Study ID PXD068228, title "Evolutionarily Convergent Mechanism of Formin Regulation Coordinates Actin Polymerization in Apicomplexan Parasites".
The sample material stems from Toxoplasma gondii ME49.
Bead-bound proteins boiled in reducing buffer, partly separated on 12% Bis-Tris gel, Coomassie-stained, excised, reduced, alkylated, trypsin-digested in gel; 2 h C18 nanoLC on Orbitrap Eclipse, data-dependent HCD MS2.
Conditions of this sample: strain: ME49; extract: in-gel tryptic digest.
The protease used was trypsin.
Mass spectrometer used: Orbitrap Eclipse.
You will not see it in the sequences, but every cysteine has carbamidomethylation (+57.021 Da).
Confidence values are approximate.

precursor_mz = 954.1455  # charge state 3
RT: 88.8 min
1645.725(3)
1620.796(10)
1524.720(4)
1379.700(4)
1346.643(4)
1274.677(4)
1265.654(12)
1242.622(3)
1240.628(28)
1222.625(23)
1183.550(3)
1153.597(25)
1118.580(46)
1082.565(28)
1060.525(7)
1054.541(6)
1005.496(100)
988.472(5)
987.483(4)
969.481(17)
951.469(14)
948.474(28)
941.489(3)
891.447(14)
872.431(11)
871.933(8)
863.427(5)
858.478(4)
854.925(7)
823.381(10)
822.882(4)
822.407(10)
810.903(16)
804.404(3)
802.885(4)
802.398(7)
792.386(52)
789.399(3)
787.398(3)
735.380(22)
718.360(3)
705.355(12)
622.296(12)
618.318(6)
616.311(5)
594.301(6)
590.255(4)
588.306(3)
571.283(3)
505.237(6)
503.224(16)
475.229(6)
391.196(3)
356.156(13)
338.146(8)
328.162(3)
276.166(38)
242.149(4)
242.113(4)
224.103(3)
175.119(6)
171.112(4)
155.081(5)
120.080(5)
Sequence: VAANEHISFIASPGSNFLGGVSSLNDTR, probability 99%
Mods: none
Chemical formula: C124H194N36O42
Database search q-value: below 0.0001
Protein's organism: Toxoplasma gondii
Order not fixed by the main ion series: V1-A2, N4-H6, P13-S15
Labelled peaks:
ion	m/z
imm. F	120.080
int(PG)	155.081
b2	171.112
y1	175.119
int(SPG-H2O)	224.103
int(SPG)	242.113
b3	242.149
y2	276.166
int(PGSN)	356.156
y3	391.196
int(PGSNF)	503.224
y4	505.237
a6	594.301
int(PGSNFL)	616.311
y5	618.318
b6	622.296
y6	705.355
b7-NH3	718.360
b7	735.380
b16-H2O++	789.399
y7	792.386
y16-NH3++	802.398
b8-H2O	804.404
y16++	810.903
b8	822.407
b17-NH3++	863.427
b17++	871.933
b17++ iso1	872.431
y8	891.447
a9	941.489
y9	948.474
b9-H2O	951.469
b9	969.481
y10-H2O	987.483
y10-NH3	988.472
y10	1005.496
y21-H2O++	1054.541
b10	1082.565
y11	1118.580
b11	1153.597
b12-H2O	1222.625
b12	1240.628
y12	1265.654
y13	1379.700
y16	1620.796